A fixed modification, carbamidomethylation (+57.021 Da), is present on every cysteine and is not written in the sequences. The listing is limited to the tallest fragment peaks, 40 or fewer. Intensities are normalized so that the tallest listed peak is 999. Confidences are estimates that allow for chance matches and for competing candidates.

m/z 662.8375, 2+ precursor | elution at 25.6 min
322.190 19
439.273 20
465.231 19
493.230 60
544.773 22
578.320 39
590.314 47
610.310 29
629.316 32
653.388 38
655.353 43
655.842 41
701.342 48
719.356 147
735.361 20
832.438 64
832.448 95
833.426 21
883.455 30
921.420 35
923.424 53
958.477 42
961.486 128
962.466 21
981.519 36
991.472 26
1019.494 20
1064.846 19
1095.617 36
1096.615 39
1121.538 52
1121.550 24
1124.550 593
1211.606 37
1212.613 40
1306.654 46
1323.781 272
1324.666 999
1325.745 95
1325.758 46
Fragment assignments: {"590.314": "y5", "719.356": "y6", "832.438": "y7", "961.486": "y8", "1124.550": "y9", "493.230": "b4", "735.361": "b6", "1121.538": "b9", "701.342": "y6-H2O", "610.310": "y10-H2O++", "465.231": "a4", "1324.666": "p"}
Call: SIYELEKEEGK
Posterior probability: 99%
Lower-ranked matches: nothing close
Modifications: none
Formula: C58H93N13O22
Theoretical neutral mass: 1323.6558 Da
Error: +3.5 ppm
Matched intensity: 63%
Bonds covered: 6 of 10
Order taken from the database: S1-I2, K7-E9, G10-K11

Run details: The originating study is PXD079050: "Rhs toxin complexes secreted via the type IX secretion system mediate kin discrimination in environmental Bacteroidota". Origin (species): Chryseobacterium nematophagum. Recorded for this sample: material: culture supernatant (secreted proteins); time: overnight culture; extract: TCA precipitation. Digestion: trypsin. The data come from timsTOF HT.